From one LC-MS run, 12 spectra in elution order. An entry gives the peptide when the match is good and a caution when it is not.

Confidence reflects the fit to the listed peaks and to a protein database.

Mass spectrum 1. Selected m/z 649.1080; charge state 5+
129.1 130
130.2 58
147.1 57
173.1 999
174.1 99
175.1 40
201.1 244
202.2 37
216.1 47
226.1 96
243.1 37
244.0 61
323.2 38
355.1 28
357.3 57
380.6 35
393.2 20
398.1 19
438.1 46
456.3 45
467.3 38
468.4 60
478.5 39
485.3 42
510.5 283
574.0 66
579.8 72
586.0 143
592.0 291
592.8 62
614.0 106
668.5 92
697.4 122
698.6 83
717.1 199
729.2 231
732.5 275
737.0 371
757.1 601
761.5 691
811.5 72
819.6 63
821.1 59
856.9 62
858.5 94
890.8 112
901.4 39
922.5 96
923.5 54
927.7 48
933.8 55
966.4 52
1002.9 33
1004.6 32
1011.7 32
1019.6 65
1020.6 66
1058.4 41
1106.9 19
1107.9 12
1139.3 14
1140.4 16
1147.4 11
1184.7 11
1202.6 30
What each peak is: y1 +K (147.1), y3 +PL (357.3), y4 +Q (485.3), y6 +PD (697.4), y8 +PK (922.5), y9 +P (1019.6), y9(2+) (510.5), y12(2+) +TSK (668.5), y13(2+) +P (717.1), y16(3+) +CHS(ph) (614.0), y23(3+) (890.8), b2 +SL (201.1), b8 (901.4), b17(2+) (1004.6), y1-H2O (129.1), y4-H2O (467.3), y4-NH3 (468.4), y19-H2O(3+) (732.5), a2 (173.1), y8 iso1 (923.5)
Candidates:
- SLENETLNKEEDCHS(ph)PTSKPPKPDQPLK: 0.75
- SLENETLNKEEDCHSPTS(ph)KPPKPDQPLK: 0.05
Localization is not certain.

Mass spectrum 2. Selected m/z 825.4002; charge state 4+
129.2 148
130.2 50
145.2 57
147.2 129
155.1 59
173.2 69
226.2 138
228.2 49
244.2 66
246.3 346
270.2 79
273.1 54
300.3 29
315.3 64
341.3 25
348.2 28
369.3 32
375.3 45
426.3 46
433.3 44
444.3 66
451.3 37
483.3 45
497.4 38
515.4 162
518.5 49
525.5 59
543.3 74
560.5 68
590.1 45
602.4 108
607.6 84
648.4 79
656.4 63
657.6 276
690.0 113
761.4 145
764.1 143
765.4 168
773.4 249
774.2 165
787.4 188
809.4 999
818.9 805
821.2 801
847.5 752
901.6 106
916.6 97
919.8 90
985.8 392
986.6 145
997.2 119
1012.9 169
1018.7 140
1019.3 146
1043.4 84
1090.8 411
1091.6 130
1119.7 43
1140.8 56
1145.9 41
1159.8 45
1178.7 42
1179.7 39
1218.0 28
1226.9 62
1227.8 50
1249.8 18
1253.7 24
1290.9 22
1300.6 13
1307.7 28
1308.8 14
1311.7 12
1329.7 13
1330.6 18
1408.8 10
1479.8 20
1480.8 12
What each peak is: y1 +K (147.2), y2 +V (246.3), y5 +PGD (515.4), y6 +S (602.4), y9 +STG (847.5), y11 +HC(diox) (1119.7), y11(2+) (560.5), y13 +PL (1329.7), y18(3+) (607.6), y26(3+) (919.8), y29(3+) +AEV (1019.3), b2 +AT (173.2), b3 +A (244.2), b4 +A (315.3), b5 +E (444.3), b6 +V (543.3), b7 +L (656.4), b11 (1178.7), b12 +E (1307.7), b13 +T (1408.8), b14 +A (1479.8), b15(2+) +H (809.4), b19(2+) (985.8), b19(3+) (657.6), b20(3+) +P (690.0), b21(2+) +L (1090.8), b22(3+) +H (773.4), b23(2+) +C(diox) (1226.9), b30(3+) (1018.7), y1-H2O (129.2), y2-H2O (228.2), y5-H2O (497.4), y18-H2O(2+) (901.6), b2-H2O (155.1), b3-H2O (226.2), b5-H2O (426.3), a2 (145.2), precursor-H2O(4+) (821.2), b11 iso1 (1179.7), b12 iso1 (1308.8), b14 iso1 (1480.8)
Candidates:
- ATAAEVLKHQEETAHAPGQPLHC(diox)STGSPGDVK: 0.85
Modifications: dioxidation on C23 | Precursor error: +1.0 ppm | Stretches of unproven order: A1-T2, K8-E11, A16-Q19, S24-G26, P28-D30

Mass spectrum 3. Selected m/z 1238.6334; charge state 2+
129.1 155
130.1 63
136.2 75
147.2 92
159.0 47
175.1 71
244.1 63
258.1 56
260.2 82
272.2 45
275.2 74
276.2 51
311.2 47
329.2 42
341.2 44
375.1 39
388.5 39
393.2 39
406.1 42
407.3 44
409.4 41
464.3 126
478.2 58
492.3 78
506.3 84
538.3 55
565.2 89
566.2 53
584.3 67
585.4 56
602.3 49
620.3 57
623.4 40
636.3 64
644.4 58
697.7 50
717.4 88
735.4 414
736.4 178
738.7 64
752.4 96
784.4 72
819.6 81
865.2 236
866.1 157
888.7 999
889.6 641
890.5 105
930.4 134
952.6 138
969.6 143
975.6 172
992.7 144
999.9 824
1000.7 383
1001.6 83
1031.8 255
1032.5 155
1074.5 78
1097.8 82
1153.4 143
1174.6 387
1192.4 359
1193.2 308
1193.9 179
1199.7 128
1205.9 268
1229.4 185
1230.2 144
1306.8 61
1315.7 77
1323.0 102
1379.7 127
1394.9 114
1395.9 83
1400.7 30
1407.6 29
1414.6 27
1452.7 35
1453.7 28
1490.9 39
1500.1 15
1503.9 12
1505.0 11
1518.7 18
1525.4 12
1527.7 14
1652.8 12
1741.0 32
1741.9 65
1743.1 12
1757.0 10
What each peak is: y1 +K (147.2), y2 +K (275.2), y3 +M (406.1), y6 +FQA (752.4), y7 +L (865.2), y8 +S (952.6), y12 (1379.7), y15 +PYT (1741.0), y17(2+) +KD (992.7), b3 +AVT (272.2), b4 +G (329.2), b5 +Y (492.3), b6 +K (620.3), b7 +D (735.4), b11 (1153.4), b18(2+) (999.9), y1-H2O (129.1), y2-NH3 (258.1), b4-H2O (311.2), b6-H2O (602.3), b7-H2O (717.4), a3 (244.1), a5 (464.3), immonium Y (136.2), b7 iso1 (736.4), y7 iso1 (866.1)
Candidates:
- AVTGYKDPYTGEQISLFQAMKK isolated at M+1: 0.99
Modifications: none | Stretches of unproven order: A1-T3, P8-T10, E12-I14, F17-Q18

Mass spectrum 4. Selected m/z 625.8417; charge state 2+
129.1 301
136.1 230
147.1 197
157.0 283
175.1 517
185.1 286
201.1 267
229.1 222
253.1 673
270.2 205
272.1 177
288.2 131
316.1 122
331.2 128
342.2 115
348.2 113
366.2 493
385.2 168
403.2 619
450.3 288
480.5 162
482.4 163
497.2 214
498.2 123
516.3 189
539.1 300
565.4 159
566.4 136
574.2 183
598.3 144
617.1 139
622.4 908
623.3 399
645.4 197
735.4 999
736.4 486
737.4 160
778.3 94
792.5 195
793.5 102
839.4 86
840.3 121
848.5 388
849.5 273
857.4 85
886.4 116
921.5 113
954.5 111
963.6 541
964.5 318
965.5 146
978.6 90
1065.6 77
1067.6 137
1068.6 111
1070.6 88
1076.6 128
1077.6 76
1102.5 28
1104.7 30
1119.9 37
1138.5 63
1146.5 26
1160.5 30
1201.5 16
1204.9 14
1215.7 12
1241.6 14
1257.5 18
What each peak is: y3 +FKR (450.3), y4 +D (565.4), y5 +G (622.4), y6 +L (735.4), y7 +I (848.5), y8 +D (963.6), y8(2+) (482.4), b3 +SSL (288.2), b4 +D (403.2), b5 +I (516.3), y10-NH3 (1146.5), b2-H2O (157.0), b3-H2O (270.2), b4-H2O (385.2), a2 (147.1), b2 or y1 (175.1), y9(2+) or b10(2+) (539.1), y9 or b10 (1076.6), precursor-H2O(2+) (617.1), y5 iso1 (623.3), y6 iso1 (736.4), y7 iso1 (849.5), y8 iso1 (964.5)
Candidates:
- SSLDILGDFKR: 0.99
Modifications: none | Precursor error: +1.8 ppm | Stretches of unproven order: S1-L3, F9-R11

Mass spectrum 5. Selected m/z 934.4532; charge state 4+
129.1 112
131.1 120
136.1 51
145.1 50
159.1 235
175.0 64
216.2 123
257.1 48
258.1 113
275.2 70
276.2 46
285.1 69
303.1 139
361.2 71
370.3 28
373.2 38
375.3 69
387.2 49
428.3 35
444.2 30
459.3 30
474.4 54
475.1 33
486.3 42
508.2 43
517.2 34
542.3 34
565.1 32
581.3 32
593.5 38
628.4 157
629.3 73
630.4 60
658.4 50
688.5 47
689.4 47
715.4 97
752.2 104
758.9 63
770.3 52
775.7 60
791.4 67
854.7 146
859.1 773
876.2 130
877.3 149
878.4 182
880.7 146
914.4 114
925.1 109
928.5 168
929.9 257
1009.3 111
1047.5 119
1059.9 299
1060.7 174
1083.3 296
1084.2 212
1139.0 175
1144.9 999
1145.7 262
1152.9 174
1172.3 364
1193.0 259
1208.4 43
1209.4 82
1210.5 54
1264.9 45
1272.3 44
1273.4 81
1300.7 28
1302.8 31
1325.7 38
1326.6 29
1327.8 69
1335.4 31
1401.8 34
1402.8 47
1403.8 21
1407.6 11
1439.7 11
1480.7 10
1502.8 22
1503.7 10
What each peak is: y3 +VEK (375.3), y4 +V (474.4), y6 +LK (715.4), y10(2+) (593.5), y13 +TSE (1502.8), y13(2+) (752.2), y21(2+) (1152.9), y22(2+) +L (1209.4), y23(2+) +Q (1273.4), y29(3+) (1083.3), y31(3+) +PS (1144.9), y33(3+) +GS (1193.0), b2 +SA (159.1), b3 +G (216.2), b4 +S (303.1), b8 (689.4), y1-H2O (129.1), y2-H2O (258.1), b4-H2O (285.1), b10-H2O (914.4), b12-NH3 (1172.3), a2 (131.1), a6 (459.3), b21(2+) or y19(2+) (1059.9), precursor-H2O(4+) (929.9), y13 iso1 (1503.7)
Candidates:
- SAGSPSSDQDEKQLGQDESTAITSEQNDILKVVEK isolated at M+1: 0.60
- SAGSPSSDQDEKQLGQDESTAITSEQ(deam)NDILKVVEK: 0.15
- SAGSPSSDQDEKQLGQDESTAITSEQN(deam)DILKVVEK: 0.15

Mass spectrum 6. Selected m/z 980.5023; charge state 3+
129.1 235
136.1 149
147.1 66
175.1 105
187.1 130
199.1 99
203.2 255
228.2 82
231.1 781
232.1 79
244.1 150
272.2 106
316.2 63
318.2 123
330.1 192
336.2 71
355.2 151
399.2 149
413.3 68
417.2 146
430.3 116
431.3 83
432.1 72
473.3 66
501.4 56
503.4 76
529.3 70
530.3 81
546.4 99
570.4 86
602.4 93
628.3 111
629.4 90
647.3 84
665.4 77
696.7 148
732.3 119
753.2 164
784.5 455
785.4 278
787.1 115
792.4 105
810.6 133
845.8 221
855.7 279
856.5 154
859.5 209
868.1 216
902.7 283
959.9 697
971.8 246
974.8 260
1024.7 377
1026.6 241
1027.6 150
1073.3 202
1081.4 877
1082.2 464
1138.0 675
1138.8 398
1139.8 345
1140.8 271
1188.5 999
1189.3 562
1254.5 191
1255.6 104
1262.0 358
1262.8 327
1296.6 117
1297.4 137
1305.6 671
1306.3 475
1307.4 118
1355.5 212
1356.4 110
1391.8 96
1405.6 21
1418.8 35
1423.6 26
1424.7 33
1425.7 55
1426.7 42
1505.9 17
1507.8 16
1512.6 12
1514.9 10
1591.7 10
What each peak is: y1 +R (175.1), y2 +P (272.2), y4 +SA (430.3), y5 +V (529.3), y8 +PAS (784.5), y11 +GGK (1026.6), y12(2+) +I (570.4), y13 +D (1254.5), y14 +H (1391.8), y14(2+) (696.7), y15(2+) +I (753.2), y16(2+) +N(deam) (810.6), y18(2+) +LA (902.7), y18(3+) (602.4), y19(2+) +D (959.9), y20(2+) +E (1024.7), y21(2+) +N (1081.4), y22(2+) +L (1138.0), y23(2+) +T (1188.5), y24(2+) +F (1262.0), y25(2+) +S (1305.6), y26(2+) +V (1355.5), b2 +TE (231.1), b3 +V (330.1), b4 +S (417.2), b6 +FT (665.4), y4-NH3 (413.3), b4-H2O (399.2), b5-H2O (546.4), b6-H2O (647.3), b13-NH3 (1418.8), a2 (203.2), precursor-H2O(3+) (974.8), y8 iso1 (785.4), y11 iso1 (1027.6)
Candidates:
- TEVSFTLNEDLAN(deam)IHDIGGKPASVSAPR: 0.80

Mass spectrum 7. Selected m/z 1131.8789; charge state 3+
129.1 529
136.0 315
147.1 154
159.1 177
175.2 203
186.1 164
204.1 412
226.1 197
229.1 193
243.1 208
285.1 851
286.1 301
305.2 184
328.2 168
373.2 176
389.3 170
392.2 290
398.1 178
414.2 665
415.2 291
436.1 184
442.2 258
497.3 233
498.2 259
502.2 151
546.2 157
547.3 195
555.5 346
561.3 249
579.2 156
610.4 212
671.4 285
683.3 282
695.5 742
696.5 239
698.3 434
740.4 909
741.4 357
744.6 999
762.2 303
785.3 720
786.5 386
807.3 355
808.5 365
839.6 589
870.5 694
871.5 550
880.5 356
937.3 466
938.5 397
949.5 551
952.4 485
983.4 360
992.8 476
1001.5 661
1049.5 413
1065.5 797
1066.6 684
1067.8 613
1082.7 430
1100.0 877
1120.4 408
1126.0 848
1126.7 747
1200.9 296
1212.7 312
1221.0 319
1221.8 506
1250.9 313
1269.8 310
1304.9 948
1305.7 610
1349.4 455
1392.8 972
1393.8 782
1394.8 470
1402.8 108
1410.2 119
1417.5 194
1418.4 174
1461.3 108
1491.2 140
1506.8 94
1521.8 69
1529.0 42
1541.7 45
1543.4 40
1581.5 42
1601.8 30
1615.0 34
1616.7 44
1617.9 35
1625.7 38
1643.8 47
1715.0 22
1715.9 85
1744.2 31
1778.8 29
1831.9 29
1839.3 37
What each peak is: y1 +K (147.1), y2 +G (204.1), y3 +T (305.2), y4 +S (392.2), y5 +Y (555.5), y6 +Q (683.3), y7 +G (740.4), y8 +V (839.6), y9 +L (952.4), y10 +L (1065.5), y13 +PMV (1392.8), y15(3+) +N(deam)K (546.2), y17(2+) +FD (949.5), y19(3+) +AD (695.5), y20(2+) +D (1100.0), y22(2+) +LE (1221.0), y24(3+) +PA (870.5), y26(2+) +HS (1417.5), y27(2+) +F (1491.2), b2 +FH (285.1), b3 +E (414.2), b4 +F (561.3), b5 +H (698.3), b6 +S (785.3), b14 (1643.8), b16(2+) +DN(deam) (937.3), b17(2+) +K (1001.5), b21(2+) (1221.8), y1-H2O (129.1), y2-H2O (186.1), y29-H2O(2+) (1615.0), b14-H2O (1625.7), precursor-H2O(3+) (1126.0), immonium Y (136.0), y7 iso1 (741.4), y13 iso1 (1393.8)
Candidates:
- FHEFHSPALEDADFDN(deam)KPMVLLVGQYSTGK: 0.75

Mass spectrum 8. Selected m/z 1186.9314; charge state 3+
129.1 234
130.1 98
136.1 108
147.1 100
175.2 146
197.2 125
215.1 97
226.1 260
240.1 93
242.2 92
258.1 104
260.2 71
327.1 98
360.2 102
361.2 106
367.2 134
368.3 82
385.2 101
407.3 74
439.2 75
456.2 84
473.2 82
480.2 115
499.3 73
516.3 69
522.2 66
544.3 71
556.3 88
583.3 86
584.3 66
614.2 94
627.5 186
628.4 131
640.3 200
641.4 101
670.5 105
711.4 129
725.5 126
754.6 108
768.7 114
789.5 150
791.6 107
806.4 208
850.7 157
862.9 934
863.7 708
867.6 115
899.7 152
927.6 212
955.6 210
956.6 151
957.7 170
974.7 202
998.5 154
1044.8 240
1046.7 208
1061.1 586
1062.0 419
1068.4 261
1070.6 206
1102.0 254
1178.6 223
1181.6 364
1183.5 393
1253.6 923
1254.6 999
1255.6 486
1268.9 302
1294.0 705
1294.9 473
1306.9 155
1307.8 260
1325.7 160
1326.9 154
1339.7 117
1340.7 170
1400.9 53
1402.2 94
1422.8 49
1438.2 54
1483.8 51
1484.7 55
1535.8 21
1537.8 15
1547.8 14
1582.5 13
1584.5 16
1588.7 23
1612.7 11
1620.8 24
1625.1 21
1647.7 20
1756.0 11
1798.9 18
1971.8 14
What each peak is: y1 +R (175.2), y4 +PSP (456.2), y6 +PS (640.3), y7 +A (711.4), y10 +PSC (998.5), y13 +PTG (1253.6), y13(2+) (627.5), y20(2+) (1061.1), b3 +GIS (258.1), b5 +SQ (473.2), b13 (1339.7), b15 +PV (1535.8), b15(2+) (768.7), y4-NH3 (439.2), b3-H2O (240.1), b4-H2O (327.1), b13(2+) or a7 (670.5), immonium Y (136.1), y6 iso1 (641.4)
Candidates:
- GISSQPKPPFSVNPVYITYTQPTGPSCAPSPSPR isolated at M+1: 0.80

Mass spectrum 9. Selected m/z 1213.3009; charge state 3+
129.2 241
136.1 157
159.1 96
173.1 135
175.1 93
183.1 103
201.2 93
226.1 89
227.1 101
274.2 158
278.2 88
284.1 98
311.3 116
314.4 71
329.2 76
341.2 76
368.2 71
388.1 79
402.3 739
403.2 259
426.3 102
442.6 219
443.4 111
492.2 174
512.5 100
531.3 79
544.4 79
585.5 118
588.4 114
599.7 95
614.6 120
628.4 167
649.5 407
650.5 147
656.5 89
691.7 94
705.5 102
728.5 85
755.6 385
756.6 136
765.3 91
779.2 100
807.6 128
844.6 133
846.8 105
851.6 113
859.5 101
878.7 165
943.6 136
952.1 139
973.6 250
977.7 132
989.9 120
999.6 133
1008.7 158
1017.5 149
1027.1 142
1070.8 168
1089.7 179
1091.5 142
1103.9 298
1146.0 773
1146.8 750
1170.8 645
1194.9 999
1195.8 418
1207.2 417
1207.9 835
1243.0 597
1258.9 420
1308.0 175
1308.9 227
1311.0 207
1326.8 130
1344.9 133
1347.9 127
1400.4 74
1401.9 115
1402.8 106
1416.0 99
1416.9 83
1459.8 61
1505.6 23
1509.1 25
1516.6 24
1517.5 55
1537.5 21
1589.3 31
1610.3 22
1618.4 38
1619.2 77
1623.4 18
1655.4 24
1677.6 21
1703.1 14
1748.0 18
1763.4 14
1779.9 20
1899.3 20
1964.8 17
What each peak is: y3 +VRK (402.3), y5 +PD (614.6), y6 +N (728.5), y8 +DR (999.6), y11(2+) +ALN (649.5), y13(2+) +PD (755.6), y15(2+) +FV (878.7), y16(2+) +F (952.1), y18(2+) +FQ (1089.7), y19(2+) +L (1146.0), y20(2+) +P (1194.9), y21(2+) +K (1258.9), y24(2+) +SQV (1416.0), y25(3+) +S (973.6), y26(2+) +D (1516.6), b2 +LS (201.2), b3 +Q (329.2), b4 +Y (492.2), b13 (1459.8), b20(2+) (1170.8), b26(3+) (1008.7), b28(2+) +PD (1618.4), y1-H2O (129.2), b2-H2O (183.1), b3-H2O (311.3), b23-H2O(2+) (1311.0), a2 (173.1), precursor-H2O(3+) (1207.2), immonium Y (136.1), y3 iso1 (403.2)
Candidates:
- LSQYLDSSQVKPLFQFFVPDALNDRNPDVRK isolated at M+1: 0.98
Modifications: none | Stretches of unproven order: L1-S2, S8-V10, F14-Q15, F17-V18, P19-D20, A21-N23, D24-R25, P27-D28, V29-K31

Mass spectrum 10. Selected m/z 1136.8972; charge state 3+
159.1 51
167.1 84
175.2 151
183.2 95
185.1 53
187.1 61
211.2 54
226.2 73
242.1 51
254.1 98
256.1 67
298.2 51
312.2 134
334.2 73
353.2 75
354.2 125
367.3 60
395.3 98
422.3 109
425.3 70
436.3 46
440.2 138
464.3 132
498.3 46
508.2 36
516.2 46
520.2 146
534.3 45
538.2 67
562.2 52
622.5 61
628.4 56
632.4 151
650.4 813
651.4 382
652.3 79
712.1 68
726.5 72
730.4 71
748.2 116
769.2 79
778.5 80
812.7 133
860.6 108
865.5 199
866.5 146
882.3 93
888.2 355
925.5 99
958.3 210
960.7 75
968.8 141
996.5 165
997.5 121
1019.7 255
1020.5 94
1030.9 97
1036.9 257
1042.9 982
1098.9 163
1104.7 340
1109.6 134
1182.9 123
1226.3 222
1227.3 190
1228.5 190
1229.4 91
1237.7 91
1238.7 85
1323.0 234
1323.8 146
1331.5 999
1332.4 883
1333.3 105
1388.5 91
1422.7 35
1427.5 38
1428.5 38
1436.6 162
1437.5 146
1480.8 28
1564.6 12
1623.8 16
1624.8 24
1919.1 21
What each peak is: y1 +R (175.2), y2 +H (312.2), y3 +L (425.3), y5 +PQ (650.4), y6 +Q (778.5), y7 +S (865.5), y8 +M (996.5), y9 +L (1109.6), y10 +Q (1237.7), y12 +GQ (1422.7), y12(2+) (712.1), y13(2+) +N (769.2), y14 +S (1623.8), y14(2+) (812.7), y16(3+) +QI (622.5), y17(2+) +A (968.8), y21(2+) (1182.9), y22(2+) +S (1226.3), y25(3+) +LPL (925.5), y26(2+) +P (1436.6), b2 +SV (187.1), b3 +S(ph) (354.2), b4(2+) +P (226.2), b5 +S (538.2), b7 +PL (748.2), y5-H2O (632.4), y26-H2O(2+) (1427.5), b3-H3PO4 (256.1), b4-H3PO4 (353.2), b5-H3PO4 (440.2), b5-H2O (520.2), b7-H2O (730.4), b12-H2O (1228.5), a2 (159.1), b9-H3PO4 or y15-NH3(2+) (860.6), b18-H3PO4(2+) or y24(3+) (888.2), y24(2+) or b26-H3PO4(2+) (1331.5), precursor-H3PO4(3+) (1104.7), y5 iso1 (651.4), y8 iso1 (997.5), b12-H2O iso1 (1229.4), y10 iso1 (1238.7)
Candidates:
- SVS(ph)PSPLPLSSNNIAQISNGQQLMSQPQLHR: 0.90
Modifications: phosphorylation on S3 | Precursor error: +1.2 ppm | Stretches of unproven order: S1-V2, P8-L9, S11-I14, Q16-I17, G20-Q21, P27-Q28

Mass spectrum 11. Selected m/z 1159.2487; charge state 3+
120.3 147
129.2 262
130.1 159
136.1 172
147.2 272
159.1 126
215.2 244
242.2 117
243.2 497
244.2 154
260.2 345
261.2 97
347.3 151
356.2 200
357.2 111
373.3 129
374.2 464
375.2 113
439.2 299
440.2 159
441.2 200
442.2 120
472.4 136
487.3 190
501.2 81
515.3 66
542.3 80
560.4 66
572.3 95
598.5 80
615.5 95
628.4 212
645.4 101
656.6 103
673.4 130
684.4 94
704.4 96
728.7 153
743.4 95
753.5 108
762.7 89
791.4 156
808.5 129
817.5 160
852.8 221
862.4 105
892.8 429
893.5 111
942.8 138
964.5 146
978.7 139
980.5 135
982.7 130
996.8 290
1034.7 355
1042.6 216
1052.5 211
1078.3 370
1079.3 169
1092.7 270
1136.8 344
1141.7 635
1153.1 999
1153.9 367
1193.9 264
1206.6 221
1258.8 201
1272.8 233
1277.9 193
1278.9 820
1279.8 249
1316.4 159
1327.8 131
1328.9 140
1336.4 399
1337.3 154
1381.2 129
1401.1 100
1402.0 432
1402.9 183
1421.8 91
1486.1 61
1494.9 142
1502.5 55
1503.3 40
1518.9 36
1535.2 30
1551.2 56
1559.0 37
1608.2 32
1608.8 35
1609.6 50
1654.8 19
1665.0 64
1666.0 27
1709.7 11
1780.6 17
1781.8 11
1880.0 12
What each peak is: y1 +K (147.2), y2 +I (260.2), y4 +LV (472.4), y7(2+) +SAD (373.3), y13(2+) (728.7), y16(2+) +AQE (892.8), y21(2+) (1193.9), y23(2+) +GI (1278.9), y24(2+) +D (1336.4), y25(2+) +M (1402.0), y26(2+) +W (1494.9), y27(2+) +L (1551.2), y27(3+) (1034.7), y28(3+) +M (1078.3), b2 +EL (243.2), b3 +M (374.2), b4 +L (487.3), b5 +W (673.4), b21(2+) (1272.8), b26(2+) (1502.5), b27(2+) +L (1559.0), y1-H2O (129.2), y2-H2O (242.2), b3-H2O (356.2), a2 (215.2), a5 (645.4), precursor-H2O(3+) (1153.1), immonium W (159.1), b3 iso1 (375.2)
Candidates:
- ELMLWMDGIN(deam)LQMDAQERPRDVSSADLVIK isolated at M+1: 0.50
- ELMLWMDGINLQMDAQ(deam)ERPRDVSSADLVIK isolated at M+1: 0.25
- ELMLWMDGINLQ(deam)MDAQERPRDVSSADLVIK isolated at M+1: 0.15

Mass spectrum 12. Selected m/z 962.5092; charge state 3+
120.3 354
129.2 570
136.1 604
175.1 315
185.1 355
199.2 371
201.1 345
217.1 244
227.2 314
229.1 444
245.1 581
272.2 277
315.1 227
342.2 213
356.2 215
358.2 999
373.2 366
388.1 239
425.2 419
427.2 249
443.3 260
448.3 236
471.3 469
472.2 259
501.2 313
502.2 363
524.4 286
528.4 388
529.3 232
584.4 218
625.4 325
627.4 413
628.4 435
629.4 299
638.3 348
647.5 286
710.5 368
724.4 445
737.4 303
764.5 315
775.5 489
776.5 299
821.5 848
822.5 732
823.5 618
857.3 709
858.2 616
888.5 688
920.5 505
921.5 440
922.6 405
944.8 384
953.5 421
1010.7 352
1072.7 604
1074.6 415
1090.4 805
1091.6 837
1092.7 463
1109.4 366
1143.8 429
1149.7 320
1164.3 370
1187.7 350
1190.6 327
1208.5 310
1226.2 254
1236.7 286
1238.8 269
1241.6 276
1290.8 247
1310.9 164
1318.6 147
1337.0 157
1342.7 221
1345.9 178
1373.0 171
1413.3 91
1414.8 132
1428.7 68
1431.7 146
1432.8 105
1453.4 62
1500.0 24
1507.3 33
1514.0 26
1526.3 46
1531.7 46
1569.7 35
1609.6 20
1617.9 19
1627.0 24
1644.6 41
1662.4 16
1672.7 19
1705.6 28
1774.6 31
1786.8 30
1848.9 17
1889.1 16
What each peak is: y4 (448.3), y6 +QA (647.5), y7 +Q (775.5), y8 +I (888.5), y10 +AL (1072.7), y11 +A (1143.8), y14 +SNS (1431.7), b2 +DE (245.1), b3 +L (358.2), b4 +I (471.3), b5 +L (584.4), b11 (1241.6), y1-H2O (129.2), y14-NH3 (1414.8), y15-NH3 (1514.0), y16-NH3 (1627.0), a2 (217.1), a4 (443.3), y7 iso1 (776.5), y14 iso1 (1432.8)
Candidates:
- DELILEGNDIELVSNSAALIQQATTVK isolated at M+1: 0.60
- DELILEGNDIELVSN(deam)SAALIQQATTVK: 0.25
The extra dalton could be deamidation or an isotope peak.

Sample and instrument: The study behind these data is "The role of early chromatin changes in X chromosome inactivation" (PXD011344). Biological source: Mus musculus. Experimental condition: strain: TX1072 female embryonic stem cell line or derived clone; material: embryonic stem cell nuclear extract; extract: anti-FLAG immunoprecipitation, on-bead digest. The peptides come from proteins digested with trypsin. Instrument: Orbitrap Fusion, HCD. Expect fragment mass errors of up to 0.5 m/z.